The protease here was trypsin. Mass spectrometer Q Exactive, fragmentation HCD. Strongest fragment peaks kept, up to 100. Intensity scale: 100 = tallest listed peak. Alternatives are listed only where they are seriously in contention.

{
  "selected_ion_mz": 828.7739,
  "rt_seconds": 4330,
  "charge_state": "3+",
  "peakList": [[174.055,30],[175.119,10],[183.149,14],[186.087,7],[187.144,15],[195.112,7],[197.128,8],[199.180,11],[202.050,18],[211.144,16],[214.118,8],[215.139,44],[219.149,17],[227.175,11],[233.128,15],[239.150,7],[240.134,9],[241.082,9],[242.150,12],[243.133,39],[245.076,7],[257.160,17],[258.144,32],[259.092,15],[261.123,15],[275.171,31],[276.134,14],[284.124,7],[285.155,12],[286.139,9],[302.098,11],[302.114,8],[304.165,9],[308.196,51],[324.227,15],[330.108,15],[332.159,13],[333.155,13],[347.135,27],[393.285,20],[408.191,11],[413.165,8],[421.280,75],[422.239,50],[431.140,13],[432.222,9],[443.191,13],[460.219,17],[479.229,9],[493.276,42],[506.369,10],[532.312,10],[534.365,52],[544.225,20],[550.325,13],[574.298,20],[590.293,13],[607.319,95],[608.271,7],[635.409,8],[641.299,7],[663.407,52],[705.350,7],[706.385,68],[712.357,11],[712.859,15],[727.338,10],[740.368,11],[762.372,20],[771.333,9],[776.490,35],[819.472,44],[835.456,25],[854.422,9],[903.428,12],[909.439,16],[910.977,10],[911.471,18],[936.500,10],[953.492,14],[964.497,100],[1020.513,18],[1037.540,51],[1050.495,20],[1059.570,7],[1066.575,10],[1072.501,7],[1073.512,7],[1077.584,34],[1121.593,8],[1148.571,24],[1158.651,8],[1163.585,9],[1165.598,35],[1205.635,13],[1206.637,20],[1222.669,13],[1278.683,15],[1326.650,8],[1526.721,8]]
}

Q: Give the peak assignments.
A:
m/z 183.149: internal PL-CO
m/z 186.087: internal NA
m/z 195.112: internal PP
m/z 199.180: internal LI-CO
m/z 211.144: internal PL
m/z 214.118: internal VN
m/z 215.139: a2
m/z 227.175: internal LI
m/z 241.082: internal EE-H2O
m/z 242.150: internal IQ
m/z 243.133: b2
m/z 245.076: internal DE
m/z 257.160: y2-H2O
m/z 258.144: y2-NH3
m/z 259.092: internal EE
m/z 275.171: y2
m/z 276.134: internal FQ
m/z 285.155: internal VNA
m/z 286.139: internal IGD
m/z 302.098: internal GDE
m/z 304.165: y5²⁺
m/z 308.196: internal PPL
m/z 324.227: internal PLI
m/z 332.159: internal W(+31.99)L
m/z 333.155: internal NAF
m/z 347.135: internal QW(+31.99)
m/z 421.280: internal PPLI
m/z 422.239: y3
m/z 431.140: internal GDEE
m/z 432.222: internal VNAF
m/z 460.219: internal IQW(+31.99)
m/z 493.276: y4
m/z 532.312: b5-H2O
m/z 534.365: internal PPLII
m/z 550.325: b5
m/z 590.293: y5-NH3
m/z 607.319: y5
m/z 635.409: a6
m/z 663.407: b6
m/z 706.385: y6
m/z 776.490: b7
m/z 819.472: y7
m/z 1020.513: y8-NH3
m/z 1037.540: y8
m/z 1059.570: b10-H2O
m/z 1077.584: b10
m/z 1121.593: y19²⁺
m/z 1148.571: y9-NH3
m/z 1165.598: y9
m/z 1278.683: y10

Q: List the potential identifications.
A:
1. IEPPLIIGDEEIQW(+31.99)LVNAFQK [90%]

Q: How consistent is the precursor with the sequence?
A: We calculate m/z 828.7722, so the error is +2.0 ppm.